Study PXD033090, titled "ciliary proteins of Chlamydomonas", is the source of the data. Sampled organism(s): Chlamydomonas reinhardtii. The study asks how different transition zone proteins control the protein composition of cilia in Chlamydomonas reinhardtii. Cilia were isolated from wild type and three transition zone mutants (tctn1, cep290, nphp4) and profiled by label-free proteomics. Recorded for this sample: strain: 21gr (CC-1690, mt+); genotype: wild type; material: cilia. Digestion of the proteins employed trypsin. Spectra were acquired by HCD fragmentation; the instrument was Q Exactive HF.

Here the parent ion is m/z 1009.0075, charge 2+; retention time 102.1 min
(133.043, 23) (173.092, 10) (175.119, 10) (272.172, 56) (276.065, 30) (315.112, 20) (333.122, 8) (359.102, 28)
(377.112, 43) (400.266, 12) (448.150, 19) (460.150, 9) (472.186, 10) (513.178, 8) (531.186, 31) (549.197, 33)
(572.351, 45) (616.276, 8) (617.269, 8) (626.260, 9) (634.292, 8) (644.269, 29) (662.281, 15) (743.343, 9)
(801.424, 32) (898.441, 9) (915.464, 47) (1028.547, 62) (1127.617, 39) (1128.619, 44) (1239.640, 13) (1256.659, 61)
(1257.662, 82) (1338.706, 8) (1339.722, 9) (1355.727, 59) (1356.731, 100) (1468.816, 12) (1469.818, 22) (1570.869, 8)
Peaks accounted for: y1 +R 175.119 | y2 +P 272.172 | y3 +K 400.266 | y5 +AT 572.351 | y8 +GGD 801.424 | y9 +N 915.464 | y10 +L 1028.547 | y11 +V 1127.617 | y12 +E 1256.659 | y13 +V 1355.727 | y14 +I 1468.816 | b2 +AT 173.092 | b3 +C[Carbamidomethyl] 333.122 | b4 +D 448.150 | b5 +T 549.197 | b6 +I 662.281 | y9-NH3 898.441 | y12-NH3 1239.640 | y13-NH3 1338.706 | b3-H2O 315.112 | b5-H2O 531.186 | b6-H2O 644.269 | b7-H2O 743.343 | internal-C[Carbamidomethyl]D 276.065 | internal-TC[Carbamidomethyl]D-H2O 359.102 | internal-TC[Carbamidomethyl]D 377.112 | C(cam) immonium 133.043 | y11 iso1 1128.619 | y12 iso1 1257.662
Match: ATC[Carbamidomethyl]DTIVEVLNGGDATKPR
Match confidence: 99%
Runners-up: none close
Modified residues: carbamidomethylation on C3
Bonds covered: 14 of 18
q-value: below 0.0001
Observed mass: 2016.000 Da
Order not fixed by the main ion series: A1-T2, G12-D14, A15-T16